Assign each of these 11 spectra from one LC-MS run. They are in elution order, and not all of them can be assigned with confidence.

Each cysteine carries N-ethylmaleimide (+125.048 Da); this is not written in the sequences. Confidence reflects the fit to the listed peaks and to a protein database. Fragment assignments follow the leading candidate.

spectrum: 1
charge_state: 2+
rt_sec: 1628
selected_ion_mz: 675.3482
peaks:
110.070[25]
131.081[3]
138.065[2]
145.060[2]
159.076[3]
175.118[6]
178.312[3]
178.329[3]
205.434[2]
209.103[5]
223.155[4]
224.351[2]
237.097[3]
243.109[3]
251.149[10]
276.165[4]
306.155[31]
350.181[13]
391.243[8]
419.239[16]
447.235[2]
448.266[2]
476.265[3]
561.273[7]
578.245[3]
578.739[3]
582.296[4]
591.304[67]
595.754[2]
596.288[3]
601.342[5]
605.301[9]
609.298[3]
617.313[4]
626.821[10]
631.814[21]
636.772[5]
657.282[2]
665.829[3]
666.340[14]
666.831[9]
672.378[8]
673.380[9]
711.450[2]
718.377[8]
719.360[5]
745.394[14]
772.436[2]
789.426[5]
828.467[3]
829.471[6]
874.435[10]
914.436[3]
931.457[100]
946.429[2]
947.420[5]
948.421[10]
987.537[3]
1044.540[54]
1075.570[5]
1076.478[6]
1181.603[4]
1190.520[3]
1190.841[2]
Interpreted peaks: 110.070 [H immonium] | 175.118 [y1] | 209.103 [internal AH] | 223.155 [internal HL-CO] | 251.149 [internal HL] | 306.155 [b3] | 391.243 [a4] | 419.239 [b4] | 447.235 [y4] | 448.266 [a5] | 476.265 [b5] | 561.273 [y5] | 582.296 [y11-H2O²⁺] | 591.304 [y11²⁺] | 605.301 [b6] | 626.821 [y12²⁺] | 666.340 [precursor-H2O²⁺] | 666.831 [precursor-NH3²⁺] | 745.394 [y7] | 789.426 [b8] | 874.435 [y8] | 914.436 [y9-NH3] | 931.457 [y9] | 1044.540 [y10] | 1181.603 [y11]
Suggested sequence: PAHLGEIANANSR
P(correct): 0.99
Theoretical neutral mass: 1348.6848 Da
Error: -2.2 ppm
Stretches of unproven order: I7-A8, A10-S12

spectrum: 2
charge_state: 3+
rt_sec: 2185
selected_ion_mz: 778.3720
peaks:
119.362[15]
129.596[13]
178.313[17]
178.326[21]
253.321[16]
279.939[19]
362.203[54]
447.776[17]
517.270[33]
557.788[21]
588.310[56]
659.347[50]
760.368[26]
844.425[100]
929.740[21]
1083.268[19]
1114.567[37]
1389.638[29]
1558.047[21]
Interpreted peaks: 517.270 [y5] | 557.788 [y13²⁺] | 588.310 [y6] | 659.347 [y7] | 844.425 [y9] | 1114.567 [y13]
Suggested sequence: TGPWSSTGTGQSAGGGVGQAAGGQQK with an M+1 precursor
P(correct): 0.60

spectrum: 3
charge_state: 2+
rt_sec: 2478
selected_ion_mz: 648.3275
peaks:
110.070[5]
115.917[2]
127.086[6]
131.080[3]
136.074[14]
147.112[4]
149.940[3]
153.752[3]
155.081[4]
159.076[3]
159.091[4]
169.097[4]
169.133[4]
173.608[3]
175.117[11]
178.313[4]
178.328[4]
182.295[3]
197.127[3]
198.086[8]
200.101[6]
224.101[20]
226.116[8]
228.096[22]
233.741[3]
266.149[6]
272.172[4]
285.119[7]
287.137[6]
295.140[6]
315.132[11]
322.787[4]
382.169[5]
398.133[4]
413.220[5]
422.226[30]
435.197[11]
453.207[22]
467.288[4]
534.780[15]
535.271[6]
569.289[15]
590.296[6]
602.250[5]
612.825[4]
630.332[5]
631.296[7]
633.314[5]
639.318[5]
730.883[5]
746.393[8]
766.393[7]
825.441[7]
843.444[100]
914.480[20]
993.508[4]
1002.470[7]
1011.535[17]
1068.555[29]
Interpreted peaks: 127.086 [internal GP-CO] | 131.080 [a2] | 155.081 [internal GP] | 159.076 [b2] | 159.091 [W immonium] | 169.097 [internal PA] | 169.133 [internal PV-CO] | 175.117 [y1] | 197.127 [internal PV] | 198.086 [internal AS[-18.0106]G] | 200.101 [a3] | 224.101 [internal S[-18.0106]GP] | 226.116 [internal GPA] | 228.096 [b3] | 266.149 [internal PAP] | 285.119 [b4] | 295.140 [internal AS[-18.0106]GP] | 382.169 [b5] | 413.220 [y8-H2O²⁺] | 422.226 [y8²⁺] | 435.197 [b6-H2O] | 453.207 [b6] | 534.780 [y11²⁺] | 569.289 [y12²⁺] | 590.296 [y5] | 639.318 [precursor-H2O²⁺] | 746.393 [y7] | 825.441 [y8-H2O] | 843.444 [y8] | 914.480 [y9] | 993.508 [y10-H2O] | 1011.535 [y10] | 1068.555 [y11]
Suggested sequence: SAS[-18.0106]GPAPVGSAAWR
P(correct): 0.80
Alternatives: S[-18.0106]ASGPAPVGSAAWR, 0.10
Too few site-determining ions to place the modification firmly.
Protein match: Eukaryotic translation initiation factor 3 subunit A (TIF32, A0A511K8Y7)
Residues: 892-905

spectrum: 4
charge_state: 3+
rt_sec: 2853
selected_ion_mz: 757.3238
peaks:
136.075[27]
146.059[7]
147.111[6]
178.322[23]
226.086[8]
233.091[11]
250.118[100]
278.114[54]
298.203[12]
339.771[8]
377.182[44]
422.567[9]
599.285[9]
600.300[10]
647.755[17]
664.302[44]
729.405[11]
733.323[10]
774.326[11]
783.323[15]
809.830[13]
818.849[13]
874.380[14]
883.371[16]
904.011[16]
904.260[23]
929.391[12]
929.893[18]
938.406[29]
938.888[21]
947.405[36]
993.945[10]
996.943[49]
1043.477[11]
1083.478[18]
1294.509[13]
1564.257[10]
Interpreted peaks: 136.075 [Y immonium] | 147.111 [y1] | 250.118 [a2] | 278.114 [b2] | 377.182 [b3] | 647.755 [y11²⁺] | 774.326 [b7-H2O] | 783.323 [y14²⁺] | 809.830 [y15-H2O²⁺] | 818.849 [y15²⁺] | 883.371 [y16²⁺] | 938.406 [y17-H2O²⁺] | 938.888 [y17-NH3²⁺] | 947.405 [y17²⁺] | 996.943 [y18²⁺] | 1294.509 [y11]
Suggested sequence: NYVQEASAISQNNYPESM[+15.9949]GK with an aluminium ion in place of three protons (+23.958 Da); the site is not settled
P(correct): 0.40

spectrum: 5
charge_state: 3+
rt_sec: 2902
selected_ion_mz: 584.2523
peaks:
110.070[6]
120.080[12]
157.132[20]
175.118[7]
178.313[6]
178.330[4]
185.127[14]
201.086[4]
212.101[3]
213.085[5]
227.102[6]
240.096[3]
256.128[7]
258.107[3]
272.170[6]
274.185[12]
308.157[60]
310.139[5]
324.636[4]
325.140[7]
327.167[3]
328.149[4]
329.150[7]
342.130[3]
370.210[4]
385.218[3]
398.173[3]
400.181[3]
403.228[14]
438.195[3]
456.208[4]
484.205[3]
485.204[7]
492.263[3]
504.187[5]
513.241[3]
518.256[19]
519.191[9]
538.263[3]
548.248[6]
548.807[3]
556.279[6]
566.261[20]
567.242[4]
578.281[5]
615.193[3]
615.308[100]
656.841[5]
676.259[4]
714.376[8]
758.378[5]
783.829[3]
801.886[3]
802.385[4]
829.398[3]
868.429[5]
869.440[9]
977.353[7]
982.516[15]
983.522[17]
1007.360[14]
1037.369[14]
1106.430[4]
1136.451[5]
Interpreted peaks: 157.132 [a2] | 175.118 [y1] | 185.127 [b2] | 212.101 [internal NP] | 213.085 [internal PD] | 274.185 [y2] | 308.157 [y5²⁺] | 342.130 [internal PDE] | 370.210 [b4] | 385.218 [y3-H2O] | 403.228 [y3] | 518.256 [y4] | 615.308 [y5] | 714.376 [y6] | 829.398 [y7] | 1037.369 [b10] | 1136.451 [b11]
Suggested sequence: LAANPSVESDVPDEVR + an iron(III) ion in place of three protons (+52.911 Da) (site open)
P(correct): 0.90
Protein match: ATP-dependent RNA helicase (FGENESH: predicted gene_10.327, A0A0K3CIY5)
Residues: 123-138

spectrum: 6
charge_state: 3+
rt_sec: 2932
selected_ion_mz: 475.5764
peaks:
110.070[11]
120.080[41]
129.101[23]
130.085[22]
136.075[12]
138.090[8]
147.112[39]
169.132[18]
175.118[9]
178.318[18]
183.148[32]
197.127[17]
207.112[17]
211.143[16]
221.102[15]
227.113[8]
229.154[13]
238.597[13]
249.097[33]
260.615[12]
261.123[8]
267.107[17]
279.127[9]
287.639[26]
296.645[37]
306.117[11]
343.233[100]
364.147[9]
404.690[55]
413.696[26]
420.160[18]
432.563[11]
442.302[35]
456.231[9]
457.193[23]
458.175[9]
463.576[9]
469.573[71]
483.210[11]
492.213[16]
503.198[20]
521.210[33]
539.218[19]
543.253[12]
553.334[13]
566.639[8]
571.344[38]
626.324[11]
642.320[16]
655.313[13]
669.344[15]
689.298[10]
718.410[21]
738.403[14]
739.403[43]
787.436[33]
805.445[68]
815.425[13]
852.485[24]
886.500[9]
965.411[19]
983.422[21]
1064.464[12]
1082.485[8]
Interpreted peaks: none
Suggested sequence: unassigned

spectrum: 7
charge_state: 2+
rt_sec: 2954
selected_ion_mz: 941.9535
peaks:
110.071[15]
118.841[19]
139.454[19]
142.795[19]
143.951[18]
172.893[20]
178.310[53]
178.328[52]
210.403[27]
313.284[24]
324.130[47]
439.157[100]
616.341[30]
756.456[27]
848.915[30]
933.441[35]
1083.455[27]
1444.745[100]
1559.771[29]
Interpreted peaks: 110.071 [H immonium] | 324.130 [b3] | 439.157 [b4] | 616.341 [y6] | 848.915 [y16²⁺] | 933.441 [precursor-NH3²⁺] | 1083.455 [b10] | 1444.745 [y14] | 1559.771 [y15]
Suggested sequence: DAHDPNYAAQLAAQAAQK
P(correct): 0.90
Theoretical neutral mass: 1881.8969 Da
Error: -2.4 ppm
Stretches of unproven order: D1-A2, P5-Q10, L11-A12, A13-K18

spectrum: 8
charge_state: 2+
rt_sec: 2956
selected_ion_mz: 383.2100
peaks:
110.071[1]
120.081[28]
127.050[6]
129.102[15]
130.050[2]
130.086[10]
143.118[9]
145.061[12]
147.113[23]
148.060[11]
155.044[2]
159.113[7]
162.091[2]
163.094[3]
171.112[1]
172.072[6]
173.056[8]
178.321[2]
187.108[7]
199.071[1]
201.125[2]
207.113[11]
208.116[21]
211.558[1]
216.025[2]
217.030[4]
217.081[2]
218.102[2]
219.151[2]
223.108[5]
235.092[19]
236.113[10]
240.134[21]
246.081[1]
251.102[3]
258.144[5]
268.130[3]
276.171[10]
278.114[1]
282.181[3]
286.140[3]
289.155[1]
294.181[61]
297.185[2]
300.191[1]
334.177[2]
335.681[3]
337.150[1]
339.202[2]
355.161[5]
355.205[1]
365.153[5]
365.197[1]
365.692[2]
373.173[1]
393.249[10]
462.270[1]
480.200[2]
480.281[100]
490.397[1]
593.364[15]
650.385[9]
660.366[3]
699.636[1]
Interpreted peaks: 120.081 [F immonium] | 129.102 [y1-H2O] | 130.086 [y1-NH3] | 143.118 [internal GI-CO] | 145.061 [a2] | 147.113 [y1] | 155.044 [b2-H2O] | 159.113 [internal SV-CO] | 171.112 [internal GI] | 173.056 [b2] | 187.108 [internal SV] | 201.125 [internal IS] | 258.144 [a3] | 268.130 [b3-H2O] | 276.171 [y2-H2O] | 282.181 [internal ISV-H2O] | 286.140 [b3] | 294.181 [y2] | 297.185 [y5²⁺] | 300.191 [internal ISV] | 334.177 [internal SVF] | 355.161 [b4-H2O] | 373.173 [b4] | 393.249 [y3] | 462.270 [y4-H2O] | 480.281 [y4] | 593.364 [y5] | 650.385 [y6]
Suggested sequence: DGISVFK
P(correct): 0.95
Theoretical neutral mass: 764.4069 Da
Error: -1.8 ppm
Stretches of unproven order: none

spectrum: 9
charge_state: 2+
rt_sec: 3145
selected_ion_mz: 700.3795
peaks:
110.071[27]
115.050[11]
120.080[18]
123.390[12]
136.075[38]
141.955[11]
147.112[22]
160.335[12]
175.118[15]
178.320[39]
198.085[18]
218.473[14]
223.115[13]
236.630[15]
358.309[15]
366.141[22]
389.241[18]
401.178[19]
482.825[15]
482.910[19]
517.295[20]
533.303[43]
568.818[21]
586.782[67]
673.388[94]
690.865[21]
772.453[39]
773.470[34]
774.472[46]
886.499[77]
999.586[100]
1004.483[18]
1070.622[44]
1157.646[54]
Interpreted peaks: 115.050 [b2] | 147.112 [y1] | 389.241 [y3] | 401.178 [b5] | 517.295 [y4] | 673.388 [y6] | 772.453 [y7] | 886.499 [y8] | 999.586 [y9] | 1070.622 [y10] | 1157.646 [y11]
Suggested sequence: GGQSALNVGVQLEK
P(correct): 0.99
Theoretical neutral mass: 1398.7467 Da
Error: -1.6 ppm
Stretches of unproven order: G9-V10, L12-E13

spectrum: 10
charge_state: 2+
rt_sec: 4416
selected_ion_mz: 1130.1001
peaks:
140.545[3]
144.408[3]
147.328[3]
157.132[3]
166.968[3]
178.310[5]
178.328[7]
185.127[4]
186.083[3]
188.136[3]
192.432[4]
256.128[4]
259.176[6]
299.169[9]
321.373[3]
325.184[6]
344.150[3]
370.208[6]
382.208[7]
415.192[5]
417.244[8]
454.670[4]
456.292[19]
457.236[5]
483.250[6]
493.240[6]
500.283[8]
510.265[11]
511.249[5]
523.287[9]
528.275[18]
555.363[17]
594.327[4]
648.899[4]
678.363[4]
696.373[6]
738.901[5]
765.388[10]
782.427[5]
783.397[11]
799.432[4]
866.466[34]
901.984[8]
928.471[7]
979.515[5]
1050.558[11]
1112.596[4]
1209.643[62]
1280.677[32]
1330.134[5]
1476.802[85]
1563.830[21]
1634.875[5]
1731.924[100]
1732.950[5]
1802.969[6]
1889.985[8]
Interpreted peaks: 157.132 [a2] | 185.127 [b2] | 256.128 [internal SAP] | 299.169 [internal LGQ] | 370.208 [b4] | 456.292 [y4] | 457.236 [b5] | 500.283 [a6] | 510.265 [b6-H2O] | 511.249 [b6-NH3] | 523.287 [internal PASPVA] | 528.275 [b6] | 555.363 [y5] | 678.363 [b8-H2O] | 696.373 [b8] | 738.901 [y14²⁺] | 765.388 [b9-H2O] | 782.427 [y15²⁺] | 783.397 [b9] | 799.432 [y7] | 866.466 [y17²⁺] | 901.984 [y18²⁺] | 928.471 [y8] | 979.515 [b11] | 1050.558 [b12] | 1112.596 [y10] | 1209.643 [y11] | 1280.677 [y12] | 1476.802 [y14] | 1563.830 [y15] | 1634.875 [y16] | 1731.924 [y17] | 1802.969 [y18] | 1889.985 [y19]
Suggested sequence: ALGQSAPASPVAPAIEEDVPLRA
P(correct): 0.99
Theoretical neutral mass: 2258.1907 Da
Error: -2.2 ppm
Protein match: FGENESH: predicted gene_6.220 protein (FGENESH: predicted gene_6.220, A0A0K3CFU1)
Residues: 279-301
Stretches of unproven order: A1-L2, G3-Q4, P10-V11, A14-I15, E17-D18, P20-A23

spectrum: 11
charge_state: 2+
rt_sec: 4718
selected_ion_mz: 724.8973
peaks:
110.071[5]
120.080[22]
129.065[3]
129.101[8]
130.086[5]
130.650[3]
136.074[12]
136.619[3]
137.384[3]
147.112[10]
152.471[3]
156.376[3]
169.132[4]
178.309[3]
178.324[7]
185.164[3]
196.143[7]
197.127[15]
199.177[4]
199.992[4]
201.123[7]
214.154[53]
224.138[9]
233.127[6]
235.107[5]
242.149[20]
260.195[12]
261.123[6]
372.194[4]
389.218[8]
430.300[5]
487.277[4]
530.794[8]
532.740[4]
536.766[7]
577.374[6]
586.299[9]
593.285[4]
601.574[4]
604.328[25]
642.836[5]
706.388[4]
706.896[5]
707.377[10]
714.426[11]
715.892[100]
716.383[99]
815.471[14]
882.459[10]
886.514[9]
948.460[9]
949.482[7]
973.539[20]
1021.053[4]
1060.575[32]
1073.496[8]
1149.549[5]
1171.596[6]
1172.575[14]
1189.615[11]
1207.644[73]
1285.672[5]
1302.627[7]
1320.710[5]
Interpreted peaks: 110.071 [H immonium] | 120.080 [F immonium] | 129.101 [y1-H2O] | 130.086 [y1-NH3] | 147.112 [y1] | 214.154 [a2] | 224.138 [b2-H2O] | 235.107 [internal FS] | 242.149 [b2] | 260.195 [y2] | 372.194 [b3-NH3] | 389.218 [b3] | 430.300 [y4] | 487.277 [y9²⁺] | 530.794 [y10²⁺] | 536.766 [b10-H2O²⁺] | 577.374 [y5] | 586.299 [b11-H2O²⁺] | 604.328 [y11²⁺] | 642.836 [b12-H2O²⁺] | 714.426 [y6] | 715.892 [precursor-H2O²⁺] | 716.383 [precursor-NH3²⁺] | 815.471 [y7] | 886.514 [y8] | 973.539 [y9] | 1060.575 [y10] | 1073.496 [b10-NH3] | 1171.596 [b11-H2O] | 1172.575 [b11-NH3] | 1189.615 [b11] | 1207.644 [y11] | 1285.672 [b12-NH3] | 1320.710 [y12]
Suggested sequence: QIFSSATHFAVLK
P(correct): 0.99
Theoretical neutral mass: 1447.7823 Da
Error: -1.6 ppm
Stretches of unproven order: A10-V11

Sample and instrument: The study's record names Yarrowia lipolytica and Rhodotorula toruloides. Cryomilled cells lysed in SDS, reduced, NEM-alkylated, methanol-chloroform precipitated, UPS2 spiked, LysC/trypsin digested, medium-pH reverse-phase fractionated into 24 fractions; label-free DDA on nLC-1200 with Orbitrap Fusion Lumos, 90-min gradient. Sample details: strain: IFO0880; material: cells; method: label-free data-dependent acquisition, Orbitrap Fusion Lumos. Protease used: trypsin. Which fragmentation method? HCD.